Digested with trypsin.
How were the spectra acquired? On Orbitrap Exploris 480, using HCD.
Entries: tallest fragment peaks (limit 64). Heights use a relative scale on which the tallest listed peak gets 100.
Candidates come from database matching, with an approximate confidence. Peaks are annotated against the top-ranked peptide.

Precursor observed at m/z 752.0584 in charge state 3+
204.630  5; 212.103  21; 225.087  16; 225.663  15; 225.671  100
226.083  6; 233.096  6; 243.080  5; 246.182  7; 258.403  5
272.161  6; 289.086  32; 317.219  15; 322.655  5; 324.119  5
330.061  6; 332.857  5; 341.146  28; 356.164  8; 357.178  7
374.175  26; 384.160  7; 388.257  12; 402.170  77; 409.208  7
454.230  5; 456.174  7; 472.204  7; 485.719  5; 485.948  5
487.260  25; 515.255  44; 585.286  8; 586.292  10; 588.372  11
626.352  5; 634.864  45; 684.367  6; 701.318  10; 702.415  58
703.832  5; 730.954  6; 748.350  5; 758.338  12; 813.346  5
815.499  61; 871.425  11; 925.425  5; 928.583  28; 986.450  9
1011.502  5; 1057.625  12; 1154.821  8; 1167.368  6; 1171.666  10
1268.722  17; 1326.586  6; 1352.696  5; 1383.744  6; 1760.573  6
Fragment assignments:
- b(3), 402.17
- y(8), 815.50
- y(7), 702.42
- y(12)^2, 634.86
- b(4), 515.26
- b(2), 289.09
- y(9), 928.58
- int(PNE), 341.15
- a(3), 374.18
- a(4), 487.26
- int(PN), 212.10
- y(12), 1268.72
- y(3), 317.22
- b(7), 758.34
- y(4), 388.26
- y(10), 1057.63
- b(8), 871.43
- y(6), 588.37
- b(5), 586.29
- b(6), 701.32
- y(11), 1171.67
- b(9), 986.45
- y(2), 246.18
- int(NEL), 357.18
- int(DPNE), 456.17
- b(3)-H2O, 384.16
- b(12), 1326.59
- y(13), 1383.74
- int(SLA), 272.16
- y(12)-NH3^2, 626.35
- int(PNEL), 454.23
Best candidate: [+27.9949]-EMLIADGIDPNELLNSLAAVK
P(correct): 0.90
Modified residues: formylation on the N-terminus
Chemical formula: C98H164N24O34S
Monoisotopic mass: 2253.1562 Da
Precursor mass error: -1.3 ppm
Share of listed intensity explained: 69%
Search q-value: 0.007
Order not shown by the fragments: E1-M2, S16-L17, V20-K21